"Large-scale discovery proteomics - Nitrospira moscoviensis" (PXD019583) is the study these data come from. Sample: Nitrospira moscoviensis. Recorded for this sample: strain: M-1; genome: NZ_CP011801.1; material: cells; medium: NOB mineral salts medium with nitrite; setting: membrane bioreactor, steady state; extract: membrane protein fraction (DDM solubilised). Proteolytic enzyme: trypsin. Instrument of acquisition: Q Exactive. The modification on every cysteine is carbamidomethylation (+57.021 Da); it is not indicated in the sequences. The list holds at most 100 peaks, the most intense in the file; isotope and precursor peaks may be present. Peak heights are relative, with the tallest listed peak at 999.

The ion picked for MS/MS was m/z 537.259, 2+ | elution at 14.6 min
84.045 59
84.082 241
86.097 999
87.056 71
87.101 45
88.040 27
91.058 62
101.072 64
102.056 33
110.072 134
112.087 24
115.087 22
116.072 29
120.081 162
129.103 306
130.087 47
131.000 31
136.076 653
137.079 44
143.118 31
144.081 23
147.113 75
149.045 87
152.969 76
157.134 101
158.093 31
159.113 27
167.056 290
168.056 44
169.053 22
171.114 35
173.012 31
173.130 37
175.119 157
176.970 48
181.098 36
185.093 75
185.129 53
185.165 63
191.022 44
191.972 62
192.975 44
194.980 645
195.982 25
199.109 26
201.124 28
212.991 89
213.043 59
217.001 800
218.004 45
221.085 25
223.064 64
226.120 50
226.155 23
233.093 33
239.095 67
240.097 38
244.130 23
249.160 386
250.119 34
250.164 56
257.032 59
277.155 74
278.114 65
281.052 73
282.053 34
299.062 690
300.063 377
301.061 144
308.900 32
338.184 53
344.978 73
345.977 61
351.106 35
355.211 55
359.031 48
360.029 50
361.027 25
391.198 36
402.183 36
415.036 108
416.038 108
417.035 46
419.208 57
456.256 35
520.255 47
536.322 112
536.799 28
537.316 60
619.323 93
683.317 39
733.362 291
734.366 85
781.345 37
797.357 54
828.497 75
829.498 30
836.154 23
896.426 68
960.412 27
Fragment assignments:
| m/z | ion |
|---|---|
| 86.097 | imm. L/I |
| 87.056 | imm. N |
| 87.101 | imm. L/I M+1 |
| 112.087 | imm. R-17 |
| 136.076 | imm. Y |
| 137.079 | imm. Y M+1 |
| 158.093 | y1-17 |
| 175.119 | y1 |
| 249.160 | a2 |
| 250.164 | a2 M+1 |
| 277.155 | b2 |
| 355.211 | y3-64 |
| 391.198 | b3 |
| 402.183 | y3-17 |
| 419.208 | y3 |
| 456.256 | y4-64 |
| 520.255 | y4 |
| 619.323 | y5-64 |
| 683.317 | y5 |
| 733.362 | y6-64 |
| 734.366 | y6-64 M+1 |
| 797.357 | y6 |
| 896.426 | y7-64 |
Potential peptides:
* IYNYTPM[Oxidation]R, leaning